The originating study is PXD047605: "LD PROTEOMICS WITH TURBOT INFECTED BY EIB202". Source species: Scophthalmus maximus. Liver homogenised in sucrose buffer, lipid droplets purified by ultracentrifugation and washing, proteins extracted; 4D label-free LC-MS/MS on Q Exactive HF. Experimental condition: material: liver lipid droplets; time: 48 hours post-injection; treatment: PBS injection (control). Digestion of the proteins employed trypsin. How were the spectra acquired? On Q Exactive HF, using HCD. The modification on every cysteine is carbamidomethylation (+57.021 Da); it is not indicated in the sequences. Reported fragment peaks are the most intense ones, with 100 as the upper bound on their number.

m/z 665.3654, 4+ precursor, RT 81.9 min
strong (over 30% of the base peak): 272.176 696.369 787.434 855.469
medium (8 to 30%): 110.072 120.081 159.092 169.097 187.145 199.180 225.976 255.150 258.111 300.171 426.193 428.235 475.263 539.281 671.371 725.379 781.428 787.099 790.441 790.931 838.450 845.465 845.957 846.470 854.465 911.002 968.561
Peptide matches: {"WLPAGEALLQM[Oxidation]ITIHLPSPVTAQR": "fairly confident"}
Backbone bonds with an ion: 8 of 23; Measured neutral mass: 2657.432 Da; Residues the ladder does not order: W1-L2, P3-L8, M11-H15, P17-S18, P19-V20, T21-R24
Assigned peaks:
110.072,imm. H
159.092,imm. W
169.097,internal-PA
258.111,internal-AGE
272.176,a2
300.171,b2
428.235,y8++
475.263,y4
539.281,internal-PAGEAL
671.371,y6
781.428,y14-H2O++
787.099,y22+++
787.434,y22+++ isotope
790.441,y14++
838.450,b8
845.465,y15-H2O++
845.957,b15++
854.465,y15++
855.469,y8
911.002,y16++
968.561,y9